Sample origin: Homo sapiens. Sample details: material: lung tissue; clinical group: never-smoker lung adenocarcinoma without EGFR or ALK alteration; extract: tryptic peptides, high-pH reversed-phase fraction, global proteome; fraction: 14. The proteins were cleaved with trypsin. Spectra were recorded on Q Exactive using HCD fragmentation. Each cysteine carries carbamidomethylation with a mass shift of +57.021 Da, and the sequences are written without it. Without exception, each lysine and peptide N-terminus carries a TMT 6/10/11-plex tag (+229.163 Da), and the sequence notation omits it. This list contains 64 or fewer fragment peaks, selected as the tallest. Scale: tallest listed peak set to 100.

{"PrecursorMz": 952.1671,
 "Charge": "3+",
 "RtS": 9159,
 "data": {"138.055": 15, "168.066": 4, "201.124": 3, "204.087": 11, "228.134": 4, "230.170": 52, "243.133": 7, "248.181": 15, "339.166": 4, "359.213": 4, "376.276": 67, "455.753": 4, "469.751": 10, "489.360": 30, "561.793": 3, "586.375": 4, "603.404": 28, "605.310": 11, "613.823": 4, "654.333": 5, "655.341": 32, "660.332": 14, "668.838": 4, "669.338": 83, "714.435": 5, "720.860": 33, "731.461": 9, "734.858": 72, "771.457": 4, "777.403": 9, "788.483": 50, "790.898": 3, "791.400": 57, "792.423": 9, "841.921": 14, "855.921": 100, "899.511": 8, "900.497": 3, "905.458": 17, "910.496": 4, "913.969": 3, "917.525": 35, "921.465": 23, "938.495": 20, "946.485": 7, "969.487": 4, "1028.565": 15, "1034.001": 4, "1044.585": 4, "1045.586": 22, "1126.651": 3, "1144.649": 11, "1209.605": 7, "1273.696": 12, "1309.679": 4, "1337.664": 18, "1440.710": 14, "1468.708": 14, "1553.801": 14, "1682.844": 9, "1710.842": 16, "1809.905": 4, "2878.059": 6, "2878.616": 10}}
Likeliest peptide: EFRFEPSSQMIEVQEGQNLK (99%)
Formula: C120[13C]8H202N30[15N]2O39S; Error: +2.0 ppm; Explained intensity: 82%; Bond coverage: 15 of 19; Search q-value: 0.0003; Residues whose order the peaks leave open: F2-E5, P6-S7
Marked peaks: 376.276 = y1, 489.360 = y2, 603.404 = y3, 731.461 = y4, 788.483 = y5, 917.525 = y6, 1045.586 = y7, 1144.649 = y8, 1273.696 = y9, 359.213 = b1, 938.495 = b5, 469.751 = b5++, 561.793 = b7++, 1209.605 = b8, 605.310 = b8++, 1337.664 = b9, 669.338 = b9++, 1468.708 = b10, 734.858 = b10++, 791.400 = b11++, 1710.842 = b12, 855.921 = b12++, 1809.905 = b13, 905.458 = b13++, 969.487 = b14++, 1034.001 = b15++, 586.375 = y3-NH3, 714.435 = y4-NH3, 771.457 = y5-NH3, 899.511 = y6-H2O, 900.497 = y6-NH3, 1028.565 = y7-NH3, 1126.651 = y8-H2O, 792.423 = b4-NH3, 921.465 = b5-NH3, 660.332 = b9-H2O++, 910.496 = a5, 1309.679 = a9, 1440.710 = a10, 1682.844 = a12, 946.485 = precursor-NH3+++, 228.134 = internal-VQ, 243.133 = internal-IE, 230.170 = intact tag